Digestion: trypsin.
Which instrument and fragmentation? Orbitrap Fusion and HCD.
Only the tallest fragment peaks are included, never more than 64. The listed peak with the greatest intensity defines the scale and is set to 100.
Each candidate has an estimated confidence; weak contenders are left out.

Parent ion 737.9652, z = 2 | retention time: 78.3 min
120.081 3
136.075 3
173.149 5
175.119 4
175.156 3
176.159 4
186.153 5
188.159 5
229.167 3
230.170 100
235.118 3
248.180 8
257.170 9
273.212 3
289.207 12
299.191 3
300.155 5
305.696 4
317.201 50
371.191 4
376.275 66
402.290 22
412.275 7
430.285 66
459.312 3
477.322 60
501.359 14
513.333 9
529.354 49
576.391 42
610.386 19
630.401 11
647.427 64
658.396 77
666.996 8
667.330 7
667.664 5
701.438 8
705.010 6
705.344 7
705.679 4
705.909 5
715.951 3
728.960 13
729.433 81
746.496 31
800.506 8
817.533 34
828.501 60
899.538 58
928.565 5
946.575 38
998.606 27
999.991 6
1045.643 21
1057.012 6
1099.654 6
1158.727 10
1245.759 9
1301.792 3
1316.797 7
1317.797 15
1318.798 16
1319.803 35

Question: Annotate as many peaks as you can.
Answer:
ion	m/z
whole tag	230.170
a1+	289.207
int VEA	300.155
b1+	317.201
int EAVA	371.191
y1+	376.275
a2+	402.290
b2-H2O+	412.275
b2+	430.285
y2-H2O+	459.312
y2+	477.322
a3+	501.359
b3+	529.354
y3+	576.391
y4-NH3+	630.401
y4+	647.427
b4+	658.396
a5+	701.438
prec-H2O++	728.960
b5+	729.433
y5+	746.496
y6-NH3+	800.506
y6+	817.533
b6+	828.501
b7+	899.538
y7-H2O+	928.565
y7+	946.575
b8+	998.606
y8+	1045.643
b9+	1099.654
y9+	1158.727

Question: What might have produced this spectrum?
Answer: [TMT6plex]-SLVEAVAVTK[TMT6plex] (confidence 99%)

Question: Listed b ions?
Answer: b1, b2, b3, b4, b5, b6, b7, b8 and b9.

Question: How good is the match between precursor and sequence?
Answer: Calc. m/z 737.9659, error -0.9 ppm.

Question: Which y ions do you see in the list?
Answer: y1, y2, y3, y4, y5, y6, y7, y8 and y9.

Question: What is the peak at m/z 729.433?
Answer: The signal at m/z 729.433 corresponds to b5+, namely the first 5 residues (SLVEA), charge 1+.